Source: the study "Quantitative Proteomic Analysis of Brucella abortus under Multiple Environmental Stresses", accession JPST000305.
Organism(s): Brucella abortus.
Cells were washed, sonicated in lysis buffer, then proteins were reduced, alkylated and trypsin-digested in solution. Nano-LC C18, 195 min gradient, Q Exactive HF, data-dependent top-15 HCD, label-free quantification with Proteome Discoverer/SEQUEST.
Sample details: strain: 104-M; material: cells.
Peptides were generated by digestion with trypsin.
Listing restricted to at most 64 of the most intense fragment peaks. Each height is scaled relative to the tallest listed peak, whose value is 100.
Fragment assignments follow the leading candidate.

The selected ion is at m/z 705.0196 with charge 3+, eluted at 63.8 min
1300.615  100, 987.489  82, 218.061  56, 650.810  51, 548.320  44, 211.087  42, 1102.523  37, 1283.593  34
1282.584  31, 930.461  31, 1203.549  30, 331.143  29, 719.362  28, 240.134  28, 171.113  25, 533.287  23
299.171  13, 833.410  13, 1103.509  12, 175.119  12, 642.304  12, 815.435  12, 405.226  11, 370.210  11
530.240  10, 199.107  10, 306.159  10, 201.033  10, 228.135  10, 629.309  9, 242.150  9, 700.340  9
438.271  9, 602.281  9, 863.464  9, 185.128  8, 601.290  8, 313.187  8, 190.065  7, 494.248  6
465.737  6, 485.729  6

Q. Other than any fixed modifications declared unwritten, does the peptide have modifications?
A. Yes: carbamidomethylation on C2.

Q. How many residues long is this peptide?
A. The peptide has 20 residues.

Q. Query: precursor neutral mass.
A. In daltons, 2112.037, from (m/z − 1.00728) × 3.

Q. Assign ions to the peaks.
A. y1 +R 175.119; y2 +M 306.159; y3 +V 405.226; y4 +Q 533.287; y5 +W 719.362; y6 +N 833.410; y7 +P 930.461; y7^2+ 465.737; y8 +G 987.489; y8^2+ 494.248; y9 +D 1102.523; y10 +T 1203.549; y10^2+ 602.281; y11 +P 1300.615; y11^2+ 650.810; b2 +GC(+57.02) 218.061; b3 +L 331.143; b6 +AGA 530.240; b7 +V 629.309; b8 +A 700.340; y8-NH3^2+ 485.729; y11-H2O 1282.584; y11-NH3 1283.593; y11-NH3^2+ 642.304; a2 190.065; internal-AV 171.113; internal-LA 185.128; internal-PT 199.107; internal-QV 228.135; internal-LAG 242.150; internal-AGAV 299.171; internal-LAGA 313.187

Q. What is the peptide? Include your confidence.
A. GC(+57.02)LAGAVALPTDGPNWQVMR
Confidence: 0.99

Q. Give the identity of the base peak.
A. The signal at m/z 1300.615 corresponds to y11, namely the last 11 residues (PTDGPNWQVMR), charge 1+.

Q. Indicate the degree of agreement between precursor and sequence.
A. Calculated m/z 705.0154 implies an error of +5.9 ppm.

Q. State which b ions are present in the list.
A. b2, b3, b6, b7 and b8.